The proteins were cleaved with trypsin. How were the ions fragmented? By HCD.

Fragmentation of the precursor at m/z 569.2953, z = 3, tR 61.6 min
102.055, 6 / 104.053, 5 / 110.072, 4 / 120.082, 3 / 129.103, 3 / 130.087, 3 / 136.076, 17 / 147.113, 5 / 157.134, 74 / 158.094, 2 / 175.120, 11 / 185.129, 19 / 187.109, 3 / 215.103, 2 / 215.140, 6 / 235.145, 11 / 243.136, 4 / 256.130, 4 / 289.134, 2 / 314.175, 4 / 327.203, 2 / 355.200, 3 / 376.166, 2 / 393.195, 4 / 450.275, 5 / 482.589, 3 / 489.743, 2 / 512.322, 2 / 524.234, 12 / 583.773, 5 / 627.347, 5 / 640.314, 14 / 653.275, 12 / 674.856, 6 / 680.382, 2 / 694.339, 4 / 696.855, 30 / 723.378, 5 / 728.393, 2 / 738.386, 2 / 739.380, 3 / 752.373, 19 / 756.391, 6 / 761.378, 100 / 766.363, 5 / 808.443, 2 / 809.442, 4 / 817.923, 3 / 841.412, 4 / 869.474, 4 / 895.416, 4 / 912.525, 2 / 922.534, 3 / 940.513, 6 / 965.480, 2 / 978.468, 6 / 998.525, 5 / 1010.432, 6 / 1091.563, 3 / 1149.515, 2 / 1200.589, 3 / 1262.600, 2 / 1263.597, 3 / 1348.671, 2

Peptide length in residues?
14 residues.

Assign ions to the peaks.
102.06 is E immonium; 104.05 is M immonium; 157.13 is a(2)+; 158.09 is y(1)-NH3+; 175.12 is y(1)+; 185.13 is b(2)+; 215.14 is IE-CO internal; 243.14 is IE internal; 289.13 is y(2)-NH3+; 314.18 is b(3)+; 376.17 is y(3)-NH3+; 393.20 is y(3)+; 512.32 is EILR internal; 524.23 is y(4)+; 583.77 is y(9)++; 640.31 is y(10)++; 653.28 is y(5)+; 696.86 is y(11)++; 752.37 is y(12)-H2O++; 761.38 is y(12)++; 766.36 is y(6)+; 817.92 is y(13)++; 895.42 is y(7)+; 912.53 is a(8)+; 940.51 is b(8)+; 1010.43 is y(8)+; 1149.52 is y(9)-NH3+; 1262.60 is y(10)-NH3+; 1263.60 is y(10)-NH3+ isotope

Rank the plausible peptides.
AIEILRDEIEMSMR (99%)
Likely interfering peptide: VYPSAVLHFEDFGVK, charge 3, m/z 569.97; its peaks: 147.11 is y(1)+; 450.28 is y(4)+; 694.34 is y(6)+; 841.41 is y(7)+; 978.47 is y(8)+; 1091.56 is y(9)+